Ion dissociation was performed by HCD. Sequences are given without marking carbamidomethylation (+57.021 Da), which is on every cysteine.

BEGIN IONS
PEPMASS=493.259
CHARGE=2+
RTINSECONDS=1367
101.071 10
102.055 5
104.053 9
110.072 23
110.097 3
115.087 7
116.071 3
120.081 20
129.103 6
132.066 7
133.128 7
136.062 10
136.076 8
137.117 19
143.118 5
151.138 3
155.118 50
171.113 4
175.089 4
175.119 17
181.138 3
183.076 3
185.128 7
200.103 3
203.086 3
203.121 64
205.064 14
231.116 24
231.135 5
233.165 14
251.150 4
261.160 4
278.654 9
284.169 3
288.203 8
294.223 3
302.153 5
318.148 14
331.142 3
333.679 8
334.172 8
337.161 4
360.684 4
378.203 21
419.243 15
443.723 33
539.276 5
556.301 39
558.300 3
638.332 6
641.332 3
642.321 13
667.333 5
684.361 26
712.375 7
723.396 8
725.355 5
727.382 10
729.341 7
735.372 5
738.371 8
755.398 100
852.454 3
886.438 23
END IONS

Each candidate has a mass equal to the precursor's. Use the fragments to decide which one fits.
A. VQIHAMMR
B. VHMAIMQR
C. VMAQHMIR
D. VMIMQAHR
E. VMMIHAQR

VMAQHMIR, labeled C.

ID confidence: 99%
Fragment assignments:
| m/z | ion |
|---|---|
| 101.071 | imm Q |
| 104.053 | imm M |
| 110.072 | imm H |
| 175.089 | int MA-CO |
| 175.119 | y1 |
| 200.103 | int AQ |
| 203.086 | int MA |
| 203.121 | a2 |
| 231.116 | b2 |
| 278.654 | y4^2+ |
| 288.203 | y2 |
| 302.153 | b3 |
| 331.142 | int MAQ |
| 334.172 | y5-NH3^2+ |
| 337.161 | int AQH |
| 378.203 | y6^2+ |
| 419.243 | y3 |
| 443.723 | y7^2+ |
| 539.276 | y4-NH3 |
| 556.301 | y4 |
| 667.333 | y5-NH3 |
| 684.361 | y5 |
| 738.371 | y6-NH3 |
| 755.398 | y6 |
| 886.438 | y7 |